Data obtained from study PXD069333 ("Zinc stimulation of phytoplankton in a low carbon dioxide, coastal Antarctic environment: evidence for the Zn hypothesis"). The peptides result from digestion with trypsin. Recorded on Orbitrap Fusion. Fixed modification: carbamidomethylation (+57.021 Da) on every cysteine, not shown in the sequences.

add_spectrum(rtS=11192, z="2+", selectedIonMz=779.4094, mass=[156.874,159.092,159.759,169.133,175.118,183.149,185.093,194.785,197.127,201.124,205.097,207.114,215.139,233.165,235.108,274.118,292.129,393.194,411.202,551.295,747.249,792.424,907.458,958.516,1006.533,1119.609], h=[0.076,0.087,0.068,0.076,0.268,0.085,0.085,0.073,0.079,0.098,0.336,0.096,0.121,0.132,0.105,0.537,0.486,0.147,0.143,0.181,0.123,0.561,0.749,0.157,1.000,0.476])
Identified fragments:
y1 175.118
y4 551.295
y6 792.424
y7 907.458
y8 1006.533
y9 1119.609
b2 205.097
b3 292.129
b3-H2O 274.118
LT-H2O internal 197.127
SF-CO internal 207.114
LT internal 215.139
SF internal 235.108
Ranked matches:
1. FGSFIVDQLTQFR (very strong)
Cleavages seen: 8 of 12
Measured neutral mass: 1556.804 Da
Order not fixed by the main ion series: F1-G2, Q8-L9, T10-F12